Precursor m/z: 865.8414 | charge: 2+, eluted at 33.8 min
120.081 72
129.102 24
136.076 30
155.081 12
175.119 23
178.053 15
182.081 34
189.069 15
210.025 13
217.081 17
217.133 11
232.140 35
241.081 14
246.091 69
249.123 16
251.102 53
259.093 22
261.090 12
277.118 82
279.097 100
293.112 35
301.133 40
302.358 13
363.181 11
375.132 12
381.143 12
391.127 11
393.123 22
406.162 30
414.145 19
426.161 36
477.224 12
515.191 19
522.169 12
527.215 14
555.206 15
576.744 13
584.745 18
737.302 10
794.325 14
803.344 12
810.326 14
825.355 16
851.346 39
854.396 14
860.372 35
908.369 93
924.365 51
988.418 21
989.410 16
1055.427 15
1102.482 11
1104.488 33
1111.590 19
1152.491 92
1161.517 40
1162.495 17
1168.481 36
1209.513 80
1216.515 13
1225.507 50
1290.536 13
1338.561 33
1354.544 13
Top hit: MGGM(+15.99)EGPFGGGMENMGR [98%]
PTMs: oxidation on M4; Chemical formula: C68H107N21O24S4; Share of listed intensity explained: 38%; Cleavages seen: 13 of 16; Species: Homo sapiens; Neutral mass: 1729.668 Da
Fragment assignments: y1 at 175.12 | y2 at 232.14 | y3 at 363.18 | y4 at 477.22 | y6 at 737.30 | y7 at 794.33 | y8 at 851.35 | y9 at 908.37 | y11 at 1152.49 | y11++ at 576.74 | y12 at 1209.51 | y13 at 1338.56 | b2 at 189.07 | b3 at 246.09 | b4 at 393.12 | b5 at 522.17 | b6-CH4SO at 515.19 | int MEN at 375.13 | int GGM(+15.99)E at 391.13 | Imm-F at 120.08

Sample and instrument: In terms of species, the sample is from Homo sapiens. Protein digestion was performed with trypsin.